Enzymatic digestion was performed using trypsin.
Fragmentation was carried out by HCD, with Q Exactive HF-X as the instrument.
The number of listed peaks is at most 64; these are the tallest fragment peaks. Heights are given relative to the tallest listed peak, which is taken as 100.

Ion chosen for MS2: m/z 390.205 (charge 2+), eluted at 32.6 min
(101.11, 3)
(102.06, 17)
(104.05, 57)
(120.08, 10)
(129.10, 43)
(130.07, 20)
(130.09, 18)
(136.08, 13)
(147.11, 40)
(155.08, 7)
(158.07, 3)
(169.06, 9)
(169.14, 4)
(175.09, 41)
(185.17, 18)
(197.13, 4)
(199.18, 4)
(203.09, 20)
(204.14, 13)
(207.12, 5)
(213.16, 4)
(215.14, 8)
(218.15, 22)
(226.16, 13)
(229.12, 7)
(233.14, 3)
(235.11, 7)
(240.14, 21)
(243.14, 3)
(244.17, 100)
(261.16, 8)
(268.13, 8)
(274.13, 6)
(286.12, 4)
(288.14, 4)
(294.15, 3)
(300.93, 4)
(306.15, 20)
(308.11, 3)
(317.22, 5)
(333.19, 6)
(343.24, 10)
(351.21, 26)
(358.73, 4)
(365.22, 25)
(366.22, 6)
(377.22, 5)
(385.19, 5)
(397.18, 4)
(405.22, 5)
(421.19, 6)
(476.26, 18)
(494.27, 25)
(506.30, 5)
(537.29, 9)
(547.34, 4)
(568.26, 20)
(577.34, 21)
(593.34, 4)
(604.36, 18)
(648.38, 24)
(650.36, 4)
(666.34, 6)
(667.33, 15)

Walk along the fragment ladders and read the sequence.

Taking the precursor at m/z 390.205 with its charge of 2+, we get a neutral mass of 778.395 Da.

The y ions, taken from the C-terminus, build up from water plus a proton (19.018):
y1 147.11: +128.09 = K
y2 218.15: +71.04 = A
y3 365.22: +147.07 = F
y4 494.27: +129.05 = E
y5 593.34: +99.07 = V
y6 650.36: +57.02 = G
What remains between the final y ion and the whole peptide (MH+)? 129.04 = E

The matching sequence is EGVEFAK, which has a calculated mass of 778.386 Da.

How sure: confident
Peaks accounted for:
- 101.11: immonium K
- 102.06: a1
- 120.08: immonium F
- 129.10: y1-H2O
- 130.09: y1-NH3
- 147.11: y1
- 169.06: b2-H2O
- 218.15: y2
- 268.13: b3-H2O
- 365.22: y3
- 397.18: b4-H2O
- 476.26: y4-H2O
- 494.27: y4
- 593.34: y5
- 650.36: y6
Likely co-fragmented peptide: MAAYVPK (2+, m/z 390.22): b2 203.09, y2 244.17, b3 274.13, y3 343.24, y4 506.30, y5 577.34, y6 648.38